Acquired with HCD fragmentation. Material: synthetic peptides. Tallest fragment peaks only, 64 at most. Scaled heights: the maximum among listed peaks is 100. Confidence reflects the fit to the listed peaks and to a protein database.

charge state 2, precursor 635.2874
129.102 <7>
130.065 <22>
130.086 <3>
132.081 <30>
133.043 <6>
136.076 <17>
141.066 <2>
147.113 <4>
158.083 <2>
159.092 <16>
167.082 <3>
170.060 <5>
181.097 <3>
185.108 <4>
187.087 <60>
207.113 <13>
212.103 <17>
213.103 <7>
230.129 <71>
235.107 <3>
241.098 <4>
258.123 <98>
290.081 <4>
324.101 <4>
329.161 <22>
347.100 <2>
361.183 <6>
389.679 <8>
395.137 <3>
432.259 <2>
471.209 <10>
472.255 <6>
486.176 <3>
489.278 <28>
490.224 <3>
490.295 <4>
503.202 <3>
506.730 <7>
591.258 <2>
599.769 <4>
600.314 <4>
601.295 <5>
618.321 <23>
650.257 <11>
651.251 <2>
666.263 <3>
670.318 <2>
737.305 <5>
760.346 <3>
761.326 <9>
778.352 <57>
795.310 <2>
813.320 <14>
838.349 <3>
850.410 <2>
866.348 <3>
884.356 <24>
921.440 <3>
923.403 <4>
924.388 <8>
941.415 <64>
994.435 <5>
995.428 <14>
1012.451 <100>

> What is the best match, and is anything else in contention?
AWAYC(+57.02)EGREK
Confidence: near certain

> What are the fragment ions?
mz,ion
129.102,y1-H2O
130.086,y1-NH3
133.043,imm(C(cam))
136.076,imm(Y)
147.113,y1
159.092,imm(W)
207.113,int(AY-CO)
230.129,a2
235.107,int(AY)
258.123,b2
290.081,int(C(+57.02)E)
324.101,int(YC(+57.02))
329.161,b3
347.100,int(C(+57.02)EG)
389.679,y6(2+)
395.137,int(AYC(+57.02))
432.259,y3
471.209,y7(2+)
472.255,y4-NH3
489.278,y4
503.202,int(C(+57.02)EGR)
506.730,y8(2+)
591.258,y9-NH3(2+)
599.769,y9(2+)
600.314,y5-H2O
601.295,y5-NH3
618.321,y5
760.346,y6-H2O
761.326,y6-NH3
778.352,y6
923.403,y7-H2O
924.388,y7-NH3
941.415,y7
995.428,y8-NH3
1012.451,y8

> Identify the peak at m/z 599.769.
The signal at m/z 599.769 is annotated y9(2+): the last 9 residues (WAYCEGREK), charge 2+.

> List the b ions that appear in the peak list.
b2 and b3.